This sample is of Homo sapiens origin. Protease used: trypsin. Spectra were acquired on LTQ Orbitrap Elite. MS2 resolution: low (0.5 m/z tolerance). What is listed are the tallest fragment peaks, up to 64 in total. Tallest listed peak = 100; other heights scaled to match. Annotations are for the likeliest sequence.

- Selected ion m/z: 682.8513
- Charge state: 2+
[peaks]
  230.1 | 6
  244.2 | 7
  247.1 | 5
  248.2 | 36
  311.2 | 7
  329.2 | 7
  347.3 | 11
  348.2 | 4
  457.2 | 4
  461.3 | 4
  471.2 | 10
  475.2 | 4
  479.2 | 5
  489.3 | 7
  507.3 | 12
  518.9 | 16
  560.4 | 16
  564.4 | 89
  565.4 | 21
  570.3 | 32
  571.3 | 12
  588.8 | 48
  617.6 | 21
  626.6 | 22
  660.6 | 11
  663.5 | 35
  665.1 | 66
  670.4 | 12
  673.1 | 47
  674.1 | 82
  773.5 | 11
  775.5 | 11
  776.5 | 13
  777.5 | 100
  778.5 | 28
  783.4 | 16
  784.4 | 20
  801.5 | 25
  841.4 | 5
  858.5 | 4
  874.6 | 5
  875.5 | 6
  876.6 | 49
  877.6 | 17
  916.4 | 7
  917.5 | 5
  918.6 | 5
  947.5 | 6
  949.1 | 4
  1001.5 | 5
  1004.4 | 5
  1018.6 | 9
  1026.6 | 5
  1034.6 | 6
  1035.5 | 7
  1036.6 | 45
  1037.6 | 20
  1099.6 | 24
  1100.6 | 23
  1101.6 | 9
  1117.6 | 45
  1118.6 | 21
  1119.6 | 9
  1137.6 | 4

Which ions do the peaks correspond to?
777.5 (y_7), 564.4 (y_5), 674.1 (prec-H2O^2+), 876.6 (y_8), 1117.6 (b_11), 1036.6 (y_9), 248.2 (y_2), 663.5 (y_6), 570.3 (b_6-H2O), 778.5 (y_7 M+1), 801.5 (b_8), 1099.6 (b_11-H2O), 626.6 (y_12^2+), 565.4 (y_5 M+1), 1118.6 (b_11 M+1), 1037.6 (y_9 M+1), 784.4 (b_8-NH3), 877.6 (y_8 M+1), 783.4 (b_8-H2O), 560.4 (a_6 or y_10-H2O^2+), 518.9 (y_9^2+), 507.3 (y_4), 571.3 (b_6-H2O M+1), 347.3 (y_3), 471.2 (b_5-H2O), 1018.6 (b_10), 329.2 (b_4), 311.2 (b_4-H2O), 489.3 (b_5), 841.4 (b_9-NH3), 1001.5 (b_10-NH3), 461.3 (a_5), 858.5 (b_9), 1137.6 (y_10)

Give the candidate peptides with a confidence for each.
LGGTC[+57.0215]VNVGC[+57.0215]VPK[+4.0251] (prob. 0.99)